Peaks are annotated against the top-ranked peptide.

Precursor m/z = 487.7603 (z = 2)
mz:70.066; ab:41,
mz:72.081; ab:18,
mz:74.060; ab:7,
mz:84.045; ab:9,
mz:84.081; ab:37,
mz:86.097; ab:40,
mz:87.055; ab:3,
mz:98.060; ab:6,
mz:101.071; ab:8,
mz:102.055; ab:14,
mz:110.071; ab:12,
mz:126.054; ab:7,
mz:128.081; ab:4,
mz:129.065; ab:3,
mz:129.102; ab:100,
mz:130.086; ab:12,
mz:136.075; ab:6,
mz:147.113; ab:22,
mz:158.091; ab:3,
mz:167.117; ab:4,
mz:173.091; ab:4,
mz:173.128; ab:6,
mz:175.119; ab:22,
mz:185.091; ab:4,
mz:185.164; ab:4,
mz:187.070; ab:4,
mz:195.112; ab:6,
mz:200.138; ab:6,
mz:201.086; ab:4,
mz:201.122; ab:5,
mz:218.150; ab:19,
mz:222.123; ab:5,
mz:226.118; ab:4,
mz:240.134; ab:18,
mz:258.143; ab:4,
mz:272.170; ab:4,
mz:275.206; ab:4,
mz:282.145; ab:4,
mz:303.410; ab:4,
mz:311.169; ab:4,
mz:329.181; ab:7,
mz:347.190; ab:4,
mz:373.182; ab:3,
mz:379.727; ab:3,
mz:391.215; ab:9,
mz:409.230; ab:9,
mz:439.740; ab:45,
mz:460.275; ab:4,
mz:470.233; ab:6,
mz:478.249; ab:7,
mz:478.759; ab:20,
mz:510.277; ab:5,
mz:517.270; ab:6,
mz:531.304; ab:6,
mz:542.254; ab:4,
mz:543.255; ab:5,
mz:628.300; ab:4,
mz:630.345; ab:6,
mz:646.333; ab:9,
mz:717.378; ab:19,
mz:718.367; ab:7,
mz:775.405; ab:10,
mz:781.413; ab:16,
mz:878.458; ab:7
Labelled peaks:
- 84.05: immonium E-H2O
- 84.08: immonium K-NH3
- 86.10: immonium L/I
- 102.06: a(1)
- 129.10: y(1)-H2O
- 130.09: y(1)-NH3
- 147.11: y(1)
- 200.14: y(2)-H2O
- 201.12: y(2)-NH3
- 218.15: y(2)
- 240.13: b(2)-H2O
- 258.14: b(2)
- 311.17: b(3)-H2O
- 329.18: b(3)
- 347.19: y(3)
- 460.28: y(4)
- 478.76: precursor-H2O 2+
- 531.30: y(5)
- 646.33: y(6)
- 717.38: y(7)
Rank 1: EKADALEAK
Confidence in the match: 99%
Modifications: none
Chemical formula: C41H71N11O16
Calculated monoisotopic mass: 973.5080 Da
Mass error: -2.0 ppm
Matched intensity: 50%
Bonds covered: 7 of 8
Species: Homo sapiens
Neutral mass: 973.506 Da

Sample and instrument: The sample was taken from Homo sapiens. Sample conditions: strain: HSkMC; material: skeletal muscle cells; genotype: overexpression of Flag-tagged cFeimin; treatment: adenoviral infection; bait Flag-cFeimin; time: 48 h differentiation; extract: anti-Flag (DYKDDDK) agarose pull-down; fraction: gel region 75-150 kDa. Protein cleavage by trypsin. Fragmentation: HCD; instrument: Orbitrap Fusion.